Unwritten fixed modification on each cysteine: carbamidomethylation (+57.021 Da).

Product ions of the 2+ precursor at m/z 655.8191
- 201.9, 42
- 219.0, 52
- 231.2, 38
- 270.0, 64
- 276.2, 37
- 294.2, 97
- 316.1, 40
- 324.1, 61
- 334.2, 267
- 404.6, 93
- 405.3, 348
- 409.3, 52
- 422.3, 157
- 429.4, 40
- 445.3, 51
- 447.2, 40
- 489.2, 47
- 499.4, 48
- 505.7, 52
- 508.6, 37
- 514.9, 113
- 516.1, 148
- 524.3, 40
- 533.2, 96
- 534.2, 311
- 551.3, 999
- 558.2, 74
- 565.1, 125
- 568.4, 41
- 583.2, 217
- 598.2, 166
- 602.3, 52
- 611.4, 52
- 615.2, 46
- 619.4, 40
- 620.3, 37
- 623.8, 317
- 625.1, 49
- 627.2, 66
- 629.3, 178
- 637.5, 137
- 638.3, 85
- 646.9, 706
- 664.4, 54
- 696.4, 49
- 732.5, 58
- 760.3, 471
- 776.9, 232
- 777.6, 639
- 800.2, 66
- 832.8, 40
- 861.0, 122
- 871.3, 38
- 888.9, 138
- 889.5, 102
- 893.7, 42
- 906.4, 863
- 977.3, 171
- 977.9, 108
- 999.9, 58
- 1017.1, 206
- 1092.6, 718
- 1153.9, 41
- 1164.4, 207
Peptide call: AM[Oxidation]DAEIIEQFK [99%]
Modifications: oxidation on M2
Monoisotopic mass: 1309.6224 Da
Explained intensity: 66%
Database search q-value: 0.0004
Protein: 2,3-diketo-L-gulonate-binding periplasmic protein YiaO (yiaO_4, A0A136WDE6)
Species: Anaerotignum neopropionicum
Residues whose order the peaks leave open: A1-M2
Identified fragments:
- 201.9, 42 (unassigned)
- 219.0, 52 (b2)
- 231.2, 38 (unassigned)
- 270.0, 64 (unassigned)
- 276.2, 37 (y2-H2O)
- 294.2, 97 (y2)
- 316.1, 40 (b3-H2O)
- 324.1, 61 (unassigned)
- 334.2, 267 (b3)
- 404.6, 93 (unassigned)
- 405.3, 348 (b4)
- 409.3, 52 (unassigned)
- 422.3, 157 (y3)
- 429.4, 40 (unassigned)
- 445.3, 51 (unassigned)
- 447.2, 40 (unassigned)
- 489.2, 47 (unassigned)
- 499.4, 48 (unassigned)
- 505.7, 52 (unassigned)
- 508.6, 37 (unassigned)
- 514.9, 113 (unassigned)
- 516.1, 148 (b5-H2O)
- 524.3, 40 (unassigned)
- 533.2, 96 (y4-H2O)
- 534.2, 311 (b5)
- 551.3, 999 (y4)
- 558.2, 74 (unassigned)
- 565.1, 125 (unassigned)
- 568.4, 41 (unassigned)
- 583.2, 217 (unassigned)
- 598.2, 166 (unassigned)
- 602.3, 52 (unassigned)
- 611.4, 52 (unassigned)
- 615.2, 46 (unassigned)
- 619.4, 40 (unassigned)
- 620.3, 37 (unassigned)
- 623.8, 317 (unassigned)
- 625.1, 49 (unassigned)
- 627.2, 66 (unassigned)
- 629.3, 178 (b6-H2O)
- 637.5, 137 (unassigned)
- 638.3, 85 (unassigned)
- 646.9, 706 (parent-H2O^2+)
- 664.4, 54 (y5)
- 696.4, 49 (unassigned)
- 732.5, 58 (unassigned)
- 760.3, 471 (b7)
- 776.9, 232 (unassigned)
- 777.6, 639 (y6)
- 800.2, 66 (unassigned)
- 832.8, 40 (unassigned)
- 861.0, 122 (unassigned)
- 871.3, 38 (b8-H2O)
- 888.9, 138 (unassigned)
- 889.5, 102 (b8 or y7-NH3)
- 893.7, 42 (unassigned)
- 906.4, 863 (y7)
- 977.3, 171 (y8)
- 977.9, 108 (unassigned)
- 999.9, 58 (unassigned)
- 1017.1, 206 (unassigned)
- 1092.6, 718 (y9)
- 1153.9, 41 (unassigned)
- 1164.4, 207 (b10)

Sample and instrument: The study's record names Acetobacterium wieringae and Anaerotignum neopropionicum DSM 3847. The sample: strain: Acetobacterium wieringae strain JM + Anaerotignum neopropionicum DSM 3847; material: cell pellet; treatment: carbon monoxide with 20 mM acetate; medium: basal medium with 1 mM formate, 0.1 g/L yeast extract, 20 mM acetate, CO/N2/CO2 (50:30:20) headspace; time: day 15; extract: SDS lysate, in-gel trypsin digest; fraction: gel slice 2. Proteolysis: trypsin. Instrument: LTQ Orbitrap; fragmentation: CID. MS2 resolution: low (0.5 m/z tolerance).